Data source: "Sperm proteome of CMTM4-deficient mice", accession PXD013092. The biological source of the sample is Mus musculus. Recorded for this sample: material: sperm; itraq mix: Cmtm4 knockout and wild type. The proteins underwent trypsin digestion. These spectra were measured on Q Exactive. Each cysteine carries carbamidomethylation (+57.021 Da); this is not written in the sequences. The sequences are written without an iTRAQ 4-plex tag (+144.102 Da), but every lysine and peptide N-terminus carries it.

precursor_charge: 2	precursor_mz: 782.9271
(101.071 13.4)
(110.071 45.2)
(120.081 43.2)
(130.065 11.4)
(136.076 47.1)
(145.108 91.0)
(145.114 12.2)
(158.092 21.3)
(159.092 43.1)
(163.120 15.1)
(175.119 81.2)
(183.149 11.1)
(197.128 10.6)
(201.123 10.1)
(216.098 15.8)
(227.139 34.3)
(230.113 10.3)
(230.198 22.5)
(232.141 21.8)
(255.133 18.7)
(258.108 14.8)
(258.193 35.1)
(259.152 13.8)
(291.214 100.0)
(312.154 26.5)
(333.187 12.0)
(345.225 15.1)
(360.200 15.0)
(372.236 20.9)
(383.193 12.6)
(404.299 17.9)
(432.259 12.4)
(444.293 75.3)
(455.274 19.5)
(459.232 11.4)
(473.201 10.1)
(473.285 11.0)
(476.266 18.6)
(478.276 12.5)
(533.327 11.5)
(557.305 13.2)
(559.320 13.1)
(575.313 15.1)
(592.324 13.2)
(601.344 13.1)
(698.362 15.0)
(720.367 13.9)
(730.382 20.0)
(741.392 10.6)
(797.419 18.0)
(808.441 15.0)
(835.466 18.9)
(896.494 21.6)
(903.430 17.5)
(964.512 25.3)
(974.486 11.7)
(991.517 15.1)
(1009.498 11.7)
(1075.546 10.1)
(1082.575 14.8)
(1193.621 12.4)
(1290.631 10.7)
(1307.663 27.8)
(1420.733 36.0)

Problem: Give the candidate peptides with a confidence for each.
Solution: INTQEYLDVLGR 0.99

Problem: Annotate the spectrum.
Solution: 101.071 Imm-Q, 136.076 Imm-Y, 145.108 intact tag, 158.092 y1-NH3, 175.119 y1, 230.198 a1, 232.141 y2, 258.193 b1, 345.225 y3, 372.236 b2, 444.293 y4, 455.274 b3-H2O, 473.201 internal NTQE, 473.285 b3, 559.320 y5, 601.344 b4, 730.382 b5, 835.466 y7, 964.512 y8, 1075.546 y9-NH3, 1193.621 y10, 1290.631 y11-NH3, 1307.663 y11

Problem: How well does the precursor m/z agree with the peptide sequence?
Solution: The calculated value is m/z 782.9262, and the resulting error is +1.1 ppm.

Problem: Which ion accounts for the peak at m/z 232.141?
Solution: The peak at m/z 232.141 is assigned to y2, which represents the last 2 residues (GR), charge 1+.